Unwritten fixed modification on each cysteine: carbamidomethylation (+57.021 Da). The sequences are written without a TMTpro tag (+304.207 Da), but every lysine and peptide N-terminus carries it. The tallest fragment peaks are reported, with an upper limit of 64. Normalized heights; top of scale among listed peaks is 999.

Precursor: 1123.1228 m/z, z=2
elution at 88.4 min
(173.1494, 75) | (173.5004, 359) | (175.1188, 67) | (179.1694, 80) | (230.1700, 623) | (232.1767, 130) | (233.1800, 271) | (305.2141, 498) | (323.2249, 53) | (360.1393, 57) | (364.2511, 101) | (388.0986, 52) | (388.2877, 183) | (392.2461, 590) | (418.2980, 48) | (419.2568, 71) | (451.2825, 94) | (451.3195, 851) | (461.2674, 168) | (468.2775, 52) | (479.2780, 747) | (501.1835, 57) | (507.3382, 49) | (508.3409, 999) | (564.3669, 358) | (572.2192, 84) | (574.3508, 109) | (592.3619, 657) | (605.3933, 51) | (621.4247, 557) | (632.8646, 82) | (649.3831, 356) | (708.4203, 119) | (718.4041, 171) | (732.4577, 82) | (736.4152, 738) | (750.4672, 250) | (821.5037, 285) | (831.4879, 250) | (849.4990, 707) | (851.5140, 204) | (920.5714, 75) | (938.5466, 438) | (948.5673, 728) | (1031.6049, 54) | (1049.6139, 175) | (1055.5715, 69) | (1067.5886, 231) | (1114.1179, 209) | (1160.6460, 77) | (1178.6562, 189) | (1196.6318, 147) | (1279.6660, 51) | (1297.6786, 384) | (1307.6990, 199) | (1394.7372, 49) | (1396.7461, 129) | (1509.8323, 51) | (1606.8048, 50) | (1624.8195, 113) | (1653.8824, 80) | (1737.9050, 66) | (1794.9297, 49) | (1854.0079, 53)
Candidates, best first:
1. SSIGSLVTEESTELGK	0.99
Elemental formula: C84[13C]14H167N19[15N]4O35; Precursor mass error: -1.6 ppm; Matched intensity: 84%; Backbone bonds with an ion: 15 of 15; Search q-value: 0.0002; Taxon: Rattus norvegicus; Neutral mass: 2244.231 Da; Residues whose order the peaks leave open: none
Ions assigned: {"451.3195": "y1", "508.3409": "y2", "621.4247": "y3", "750.4672": "y4", "851.5140": "y5", "938.5466": "y6", "1067.5886": "y7", "1196.6318": "y8", "1297.6786": "y9", "1396.7461": "y10", "1509.8323": "y11", "1653.8824": "y13", "1854.0079": "y15", "392.2461": "b1", "479.2780": "b2", "592.3619": "b3", "649.3831": "b4", "736.4152": "b5", "849.4990": "b6", "948.5673": "b7", "1049.6139": "b8", "1178.6562": "b9", "1307.6990": "b10", "1394.7372": "b11", "1624.8195": "b13", "1737.9050": "b14", "1794.9297": "b15", "732.4577": "y4-H2O", "1279.6660": "y9-H2O", "461.2674": "b2-H2O", "574.3508": "b3-H2O", "718.4041": "b5-H2O", "831.4879": "b6-H2O", "1031.6049": "b8-H2O", "1160.6460": "b9-H2O", "1606.8048": "b13-H2O", "364.2511": "a1", "451.2825": "a2", "564.3669": "a3", "708.4203": "a5", "821.5037": "a6", "920.5714": "a7", "1114.1179": "parent-H2O^2", "360.1393": "int TEE", "305.2141": "whole tag"}

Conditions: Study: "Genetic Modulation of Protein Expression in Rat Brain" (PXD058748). The analysed material came from Rattus norvegicus. Sample conditions: material: whole brain. Enzymatic digestion was performed using trypsin. Setup: Orbitrap Fusion, HCD.